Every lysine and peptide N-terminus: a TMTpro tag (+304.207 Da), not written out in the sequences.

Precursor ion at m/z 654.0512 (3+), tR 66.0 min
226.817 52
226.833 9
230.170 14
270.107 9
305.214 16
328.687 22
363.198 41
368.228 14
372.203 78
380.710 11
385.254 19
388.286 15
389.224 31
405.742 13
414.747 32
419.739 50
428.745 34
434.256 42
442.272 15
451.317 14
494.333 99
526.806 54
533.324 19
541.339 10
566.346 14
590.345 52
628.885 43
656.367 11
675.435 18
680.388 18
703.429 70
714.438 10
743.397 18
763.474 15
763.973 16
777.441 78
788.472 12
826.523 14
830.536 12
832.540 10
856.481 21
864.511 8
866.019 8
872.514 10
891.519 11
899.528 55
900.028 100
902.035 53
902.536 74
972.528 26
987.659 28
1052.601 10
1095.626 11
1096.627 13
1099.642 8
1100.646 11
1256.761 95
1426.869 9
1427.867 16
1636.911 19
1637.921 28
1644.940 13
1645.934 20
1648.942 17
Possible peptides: {"HVDSLITIPNDK": "confident, 99%"}
Mass error: +1.6 ppm
Explained intensity: 31%
Cleavages seen: 9 of 11
Precursor neutral mass: 1959.132 Da
Order taken from the database: I6-I8
Fragment annotation:
  305.214 whole tag
  328.687 b3++
  363.198 b4-H2O++
  372.203 b4++
  380.710 y4-NH3++
  389.224 y4++
  419.739 b5-H2O++
  428.745 b5++
  442.272 b1
  451.317 y1
  526.806 b7-H2O++
  541.339 b2
  566.346 y2
  656.367 b3
  680.388 y3
  743.397 b4
  777.441 y4
  856.481 b5
  872.514 y5-H2O
  1052.601 b7-H2O
Likely interfering peptide: EVGIPGDLGKPIR (3+), giving y3 385.254, b2 533.324, b3 590.345, b4 703.429, b7 972.528, y6 987.659, y9 1256.761, y11 1426.869

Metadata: The digest was prepared with trypsin. Acquired on Orbitrap Fusion Lumos.